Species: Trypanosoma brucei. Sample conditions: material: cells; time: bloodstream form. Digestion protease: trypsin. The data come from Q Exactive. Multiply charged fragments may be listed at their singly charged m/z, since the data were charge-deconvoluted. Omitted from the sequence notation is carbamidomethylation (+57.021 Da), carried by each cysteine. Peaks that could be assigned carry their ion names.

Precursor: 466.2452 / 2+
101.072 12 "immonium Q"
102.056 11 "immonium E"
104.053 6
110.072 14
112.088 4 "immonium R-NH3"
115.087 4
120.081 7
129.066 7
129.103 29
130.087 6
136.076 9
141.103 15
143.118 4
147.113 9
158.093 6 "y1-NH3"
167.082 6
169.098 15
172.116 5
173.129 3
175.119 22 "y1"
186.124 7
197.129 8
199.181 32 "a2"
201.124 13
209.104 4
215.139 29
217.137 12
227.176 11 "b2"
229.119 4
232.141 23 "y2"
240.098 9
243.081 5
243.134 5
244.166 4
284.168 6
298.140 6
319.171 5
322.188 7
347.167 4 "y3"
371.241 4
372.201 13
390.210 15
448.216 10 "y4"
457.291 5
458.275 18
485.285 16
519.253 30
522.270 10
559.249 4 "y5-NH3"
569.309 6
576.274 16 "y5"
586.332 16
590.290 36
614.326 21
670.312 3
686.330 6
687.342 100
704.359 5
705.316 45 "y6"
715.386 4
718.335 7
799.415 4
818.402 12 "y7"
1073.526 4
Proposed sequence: LLEQTDGR 0.99
Modifications: none | Theoretical neutral mass: 930.4771 Da | Mass error: -1.3 ppm | Bond coverage: 7 of 7 | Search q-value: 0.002 | Taxon: Trypanosoma brucei | Observed mass: 930.476 Da